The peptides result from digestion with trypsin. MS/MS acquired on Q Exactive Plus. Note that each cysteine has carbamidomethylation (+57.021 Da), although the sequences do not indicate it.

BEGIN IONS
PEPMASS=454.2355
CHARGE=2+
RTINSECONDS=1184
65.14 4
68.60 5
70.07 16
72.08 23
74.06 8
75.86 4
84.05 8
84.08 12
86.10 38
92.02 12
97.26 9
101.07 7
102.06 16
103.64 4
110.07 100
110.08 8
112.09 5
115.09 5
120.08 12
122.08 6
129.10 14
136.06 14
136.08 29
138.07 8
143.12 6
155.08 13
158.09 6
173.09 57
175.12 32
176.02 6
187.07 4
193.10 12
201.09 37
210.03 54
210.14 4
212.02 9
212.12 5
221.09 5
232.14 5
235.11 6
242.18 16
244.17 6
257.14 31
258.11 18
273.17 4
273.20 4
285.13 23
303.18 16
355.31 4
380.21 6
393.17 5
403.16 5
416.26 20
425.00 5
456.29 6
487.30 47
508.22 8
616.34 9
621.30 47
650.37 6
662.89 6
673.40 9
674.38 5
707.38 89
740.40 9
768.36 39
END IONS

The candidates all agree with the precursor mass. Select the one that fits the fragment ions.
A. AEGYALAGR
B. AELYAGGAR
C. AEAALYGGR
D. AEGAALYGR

Final answer: A, AEGYALAGR. Compare the matched b and y ions: 8 for A, 4 for B, 4 for C and 6 for D.

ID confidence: almost certain
Identified fragments:
* 707.38 = y(7)
* 173.09 = a(2)
* 487.30 = y(5)
* 86.10 = L/I immonium
* 201.09 = b(2)
* 175.12 = y(1)
* 136.08 = Y immonium
* 416.26 = y(4)
* 258.11 = b(3)
* 303.18 = y(3)
* 102.06 = E immonium
* 84.05 = E-H2O immonium
* 158.09 = y(1)-NH3
* 232.14 = y(2)
* 403.16 = b(4)-H2O
* 112.09 = R-NH3 immonium